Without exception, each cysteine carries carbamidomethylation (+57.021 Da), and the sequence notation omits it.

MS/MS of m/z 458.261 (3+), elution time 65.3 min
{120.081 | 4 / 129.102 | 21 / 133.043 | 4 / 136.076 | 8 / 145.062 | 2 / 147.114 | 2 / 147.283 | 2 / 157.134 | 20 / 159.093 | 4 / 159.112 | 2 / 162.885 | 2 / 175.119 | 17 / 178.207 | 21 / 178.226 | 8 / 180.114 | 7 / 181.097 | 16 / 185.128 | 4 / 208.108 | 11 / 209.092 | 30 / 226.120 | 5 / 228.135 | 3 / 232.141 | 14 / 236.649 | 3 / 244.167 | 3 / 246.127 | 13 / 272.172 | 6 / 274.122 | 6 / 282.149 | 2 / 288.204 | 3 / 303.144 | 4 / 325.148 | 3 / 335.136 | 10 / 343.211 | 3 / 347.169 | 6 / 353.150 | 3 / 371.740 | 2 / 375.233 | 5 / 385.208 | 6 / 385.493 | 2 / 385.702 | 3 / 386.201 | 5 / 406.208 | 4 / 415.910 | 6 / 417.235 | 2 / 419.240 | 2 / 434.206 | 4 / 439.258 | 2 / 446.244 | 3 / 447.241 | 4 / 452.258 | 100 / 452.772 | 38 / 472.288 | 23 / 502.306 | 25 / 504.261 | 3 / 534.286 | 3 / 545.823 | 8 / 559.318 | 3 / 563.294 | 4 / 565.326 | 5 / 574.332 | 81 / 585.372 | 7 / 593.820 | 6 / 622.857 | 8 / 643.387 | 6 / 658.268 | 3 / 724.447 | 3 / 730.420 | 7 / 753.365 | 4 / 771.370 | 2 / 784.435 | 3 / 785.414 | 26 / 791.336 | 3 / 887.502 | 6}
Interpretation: QPGSVYRLPSLR (prob. 99%)
Modifications: none
Chemical formula: C61H101N19O17
Labelled peaks:
136.076	Imm-Y
145.062	int(GS)
175.119	y1
208.108	b2-H2O
209.092	b2-NH3
226.120	b2
228.135	y4-NH3^2+
236.649	y4^2+
288.204	y2
375.233	y3
385.702	b7-H2O^2+
419.240	int(VYR)
452.258	p-H2O^3+
452.772	y7^2+
472.288	y4
502.306	y8^2+
534.286	b10-H2O^2+
545.823	y9^2+
565.326	y10-H2O^2+
574.332	y10^2+
585.372	y5
622.857	y11^2+
724.447	y6-NH3
887.502	y7-NH3

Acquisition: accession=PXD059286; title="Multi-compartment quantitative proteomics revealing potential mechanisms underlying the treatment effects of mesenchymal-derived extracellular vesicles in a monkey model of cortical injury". This sample is of Macaca mulatta origin. Sample details: material: depleted plasma; health: cortical injury of primary motor cortex; time: 14 days after injury (before second infusion). Protein cleavage by trypsin. Tandem mass spectra were obtained on Orbitrap Fusion Lumos by means of HCD fragmentation.